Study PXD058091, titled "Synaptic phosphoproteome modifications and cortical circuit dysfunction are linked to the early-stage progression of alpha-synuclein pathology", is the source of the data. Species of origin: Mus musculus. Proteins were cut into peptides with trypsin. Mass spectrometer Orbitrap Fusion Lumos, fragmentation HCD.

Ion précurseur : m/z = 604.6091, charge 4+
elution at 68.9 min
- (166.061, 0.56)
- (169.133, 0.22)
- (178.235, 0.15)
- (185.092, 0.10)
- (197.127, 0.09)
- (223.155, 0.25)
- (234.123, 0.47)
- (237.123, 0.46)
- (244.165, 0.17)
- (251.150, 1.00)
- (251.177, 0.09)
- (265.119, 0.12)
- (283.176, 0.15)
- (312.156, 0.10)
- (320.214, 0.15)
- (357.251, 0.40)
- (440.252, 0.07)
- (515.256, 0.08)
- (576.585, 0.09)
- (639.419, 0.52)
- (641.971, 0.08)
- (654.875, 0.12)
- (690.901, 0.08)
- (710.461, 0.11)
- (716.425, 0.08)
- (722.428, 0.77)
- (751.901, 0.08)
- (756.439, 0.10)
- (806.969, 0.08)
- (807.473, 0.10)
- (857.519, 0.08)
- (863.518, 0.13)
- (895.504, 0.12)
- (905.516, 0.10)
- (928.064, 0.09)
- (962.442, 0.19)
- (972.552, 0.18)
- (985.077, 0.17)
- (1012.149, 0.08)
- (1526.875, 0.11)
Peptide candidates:
1) IHPVDKLTIQGLKDFAPGKPLK (strong)
Mods: none | Formula: C113H187N29O29 | Backbone bonds with an ion: 10 of 21 | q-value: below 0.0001 | Protein match: Aconitate hydratase, mitochondrial (Aco2, Q99KI0) | Residues: 718-739 | Organism: Mus musculus
Fragment assignments: y(3) 357.251; y(6) 639.419; y(6)^2 320.214; y(7) 710.461; y(8) 857.519; y(9) 972.552; y(14)^2 756.439; y(15)^2 806.969; y(16)^2 863.518; y(18)^2 985.077; b(2) 251.150; b(13)^2 722.428; y(13)-H2O^2 690.901; a(2) 223.155; int. PV-CO 169.133; int. PV 197.127; int. PGK 283.176; int. PVD 312.156; int. PVDK 440.252; y(15)^2 iso1 807.473